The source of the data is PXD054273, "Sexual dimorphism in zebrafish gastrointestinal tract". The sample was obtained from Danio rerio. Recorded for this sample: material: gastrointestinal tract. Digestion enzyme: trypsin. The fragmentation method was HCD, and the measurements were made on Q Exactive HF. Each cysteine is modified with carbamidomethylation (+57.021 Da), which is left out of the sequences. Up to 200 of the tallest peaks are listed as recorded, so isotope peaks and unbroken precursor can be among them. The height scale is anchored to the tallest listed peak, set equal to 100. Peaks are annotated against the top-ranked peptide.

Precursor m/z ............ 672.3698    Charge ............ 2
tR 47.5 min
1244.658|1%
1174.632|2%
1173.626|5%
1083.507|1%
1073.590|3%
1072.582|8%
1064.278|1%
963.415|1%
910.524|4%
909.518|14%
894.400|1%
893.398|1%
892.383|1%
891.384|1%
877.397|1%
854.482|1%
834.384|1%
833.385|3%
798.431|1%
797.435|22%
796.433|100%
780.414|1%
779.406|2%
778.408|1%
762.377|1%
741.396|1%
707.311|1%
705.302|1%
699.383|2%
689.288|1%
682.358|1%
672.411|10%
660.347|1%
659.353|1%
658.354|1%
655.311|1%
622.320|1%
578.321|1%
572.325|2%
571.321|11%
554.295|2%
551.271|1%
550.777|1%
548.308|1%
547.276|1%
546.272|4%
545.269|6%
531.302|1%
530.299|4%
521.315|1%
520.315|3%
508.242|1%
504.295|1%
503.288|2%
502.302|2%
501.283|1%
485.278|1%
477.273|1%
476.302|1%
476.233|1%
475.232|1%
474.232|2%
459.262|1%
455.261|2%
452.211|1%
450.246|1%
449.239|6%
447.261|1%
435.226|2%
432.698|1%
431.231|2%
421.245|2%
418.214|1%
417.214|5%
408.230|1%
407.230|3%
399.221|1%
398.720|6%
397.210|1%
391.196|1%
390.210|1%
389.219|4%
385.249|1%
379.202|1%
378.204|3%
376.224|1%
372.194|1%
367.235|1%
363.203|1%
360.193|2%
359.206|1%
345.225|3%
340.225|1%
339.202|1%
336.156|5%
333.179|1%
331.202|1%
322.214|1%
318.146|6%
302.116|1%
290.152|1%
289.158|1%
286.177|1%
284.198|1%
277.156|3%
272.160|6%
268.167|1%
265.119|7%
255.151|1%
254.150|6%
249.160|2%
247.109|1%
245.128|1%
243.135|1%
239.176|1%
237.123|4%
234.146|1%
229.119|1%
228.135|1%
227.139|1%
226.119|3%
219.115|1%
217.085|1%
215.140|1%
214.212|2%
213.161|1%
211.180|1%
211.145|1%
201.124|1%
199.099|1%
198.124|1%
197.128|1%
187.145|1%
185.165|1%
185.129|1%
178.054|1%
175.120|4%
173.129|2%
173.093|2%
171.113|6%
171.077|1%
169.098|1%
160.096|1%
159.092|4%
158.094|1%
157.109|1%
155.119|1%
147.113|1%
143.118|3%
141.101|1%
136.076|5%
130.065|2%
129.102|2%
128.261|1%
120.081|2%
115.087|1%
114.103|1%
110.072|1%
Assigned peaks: 175.120: y1 +R, 345.225: y3 +GL, 571.321: y5 +PE, 699.383: y6 +Q, 796.433: y7 +P, 398.720: y7^2+, 909.518: y8 +L, 455.261: y8^2+, 1072.582: y9 +Y, 1173.626: y10 +T, 1244.658: y11 +A, 171.113: b2 +VA, 272.160: b3 +T, 435.226: b4 +Y, 548.308: b5 +L, 157.109: y1-H2O, 158.094: y1-NH3, 554.295: y5-NH3, 682.358: y6-NH3, 779.406: y7-NH3, 390.210: y7-NH3^2+, 254.150: b3-H2O, 417.214: b4-H2O, 530.299: b5-H2O, 143.118: a2, 407.230: a4, 520.315: a5, 173.093: int. AT, 198.124: int. PQ-CO, 211.145: int. LP, 226.119: int. PQ, 237.123: int. TY-CO, 247.109: int. TY-H2O, 249.160: int. YL-CO, 265.119: int. TY, 277.156: int. YL, 318.146: int. ATY-H2O, 336.156: int. ATY, 339.202: int. LPQ, 360.193: int. TYL-H2O, 378.204: int. TYL, 397.210: int. PEGL, 449.239: int. ATYL, 452.211: int. PQPE, 622.320: int. PQPEGL, 136.076: imm Y, 255.151: b3-H2O isotope, 399.221: y7^2+ isotope, 408.230: a4 isotope, 418.214: b4-H2O isotope, 450.246: int. ATYL isotope, 521.315: a5 isotope, 531.302: b5-H2O isotope, 572.325: y5 isotope, 780.414: y7-NH3 isotope, 797.435: y7 isotope, 798.431: y7 2nd isotope, 910.524: y8 isotope, 1073.590: y9 isotope, 1174.632: y10 isotope
Leading candidate: VATYLPQPEGLR
Match confidence: near certain, 99%
Other candidates: none in contention
PTMs: none; Formula: C61H98N16O18; Error: +0.4 ppm; Intensity explained: 73%; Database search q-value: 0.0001; Source protein: Tenascin isoform X1 (tnca, A0AB32TRK9); Residues the ladder does not order: P8-E9, G10-L11